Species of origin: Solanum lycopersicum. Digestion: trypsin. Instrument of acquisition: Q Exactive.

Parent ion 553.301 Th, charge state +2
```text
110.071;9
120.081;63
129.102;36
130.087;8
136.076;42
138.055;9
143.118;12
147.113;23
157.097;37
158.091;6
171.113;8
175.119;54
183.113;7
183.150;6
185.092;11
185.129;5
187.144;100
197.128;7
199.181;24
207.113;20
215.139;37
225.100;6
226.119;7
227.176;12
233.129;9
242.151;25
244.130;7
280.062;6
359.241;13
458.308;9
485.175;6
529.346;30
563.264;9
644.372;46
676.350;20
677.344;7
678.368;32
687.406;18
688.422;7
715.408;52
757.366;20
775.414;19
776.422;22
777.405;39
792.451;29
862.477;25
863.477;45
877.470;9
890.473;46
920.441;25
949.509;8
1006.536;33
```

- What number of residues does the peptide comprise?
  A total of 11 residues.

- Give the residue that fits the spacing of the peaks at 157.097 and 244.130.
  For a gap of 87.033, the match is serine (S), with residue mass 87.032.

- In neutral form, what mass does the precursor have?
  The expression (m/z − 1.00728) × 2 evaluates to 1104.587 Da.

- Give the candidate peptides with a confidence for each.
  * VGSFADAVAIR	0.99

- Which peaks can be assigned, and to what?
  [(120.081, "immonium F"), (175.119, "y1"), (715.408, "y7"), (644.372, "y6"), (157.097, "b2"), (129.102, "a2"), (1006.536, "y10"), (529.346, "y5"), (862.477, "y8"), (242.151, "internal-AVA"), (359.241, "y3"), (458.308, "y4"), (949.509, "y9"), (244.130, "b3"), (226.119, "b3-H2O"), (158.091, "y1-NH3")]

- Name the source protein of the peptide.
  Threonine dehydratase (A0A3Q7IMS6), residues 314 to 324.

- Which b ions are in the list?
  b2 and b3.

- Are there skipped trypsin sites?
  None were missed.

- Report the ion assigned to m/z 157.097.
  The ion at m/z 157.097 is b2, corresponding to the first 2 residues (VG), charge 1+.